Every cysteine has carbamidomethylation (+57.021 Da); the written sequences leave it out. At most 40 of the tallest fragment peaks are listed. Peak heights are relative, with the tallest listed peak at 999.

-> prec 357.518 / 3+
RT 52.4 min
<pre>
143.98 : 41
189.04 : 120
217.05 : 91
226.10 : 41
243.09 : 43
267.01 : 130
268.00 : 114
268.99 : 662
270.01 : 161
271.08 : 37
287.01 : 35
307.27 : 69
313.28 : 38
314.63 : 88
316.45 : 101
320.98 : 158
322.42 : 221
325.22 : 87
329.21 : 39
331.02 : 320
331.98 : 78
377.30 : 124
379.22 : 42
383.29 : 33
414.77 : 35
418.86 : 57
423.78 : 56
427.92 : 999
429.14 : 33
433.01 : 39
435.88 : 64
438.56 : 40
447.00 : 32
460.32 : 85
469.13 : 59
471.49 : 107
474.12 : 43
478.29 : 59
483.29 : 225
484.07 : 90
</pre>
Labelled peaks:
- a2, 189.04
- b2, 217.05
- y5++, 320.98
- y6++, 377.30
- y7++, 427.92
- y8++, 478.29
Assignment: DTTIRWHAA
Probability: 99%
Competing matches: none found
Mods: none
Molecular formula: C47H71N15O14
Theoretical neutral mass: 1069.5305 Da
Share of listed intensity explained: 32%
Bond coverage: 4 of 8
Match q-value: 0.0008
Species: Schizosaccharomyces pombe
Measured neutral mass: 1069.532 Da

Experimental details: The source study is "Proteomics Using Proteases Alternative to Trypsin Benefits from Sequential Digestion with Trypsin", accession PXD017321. Sample origin: Schizosaccharomyces pombe OY26. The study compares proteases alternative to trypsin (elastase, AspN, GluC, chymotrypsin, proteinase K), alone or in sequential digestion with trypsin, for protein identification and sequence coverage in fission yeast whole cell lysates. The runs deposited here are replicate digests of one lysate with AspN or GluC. Conditions of this sample: strain: oy26; material: whole cell lysate; extract: in-gel digest with AspN. Enzymatic digestion was performed using Asp-N. Acquisition: CID on LTQ Orbitrap Elite. Fragments were measured at unit resolution, so match them within 0.5 m/z.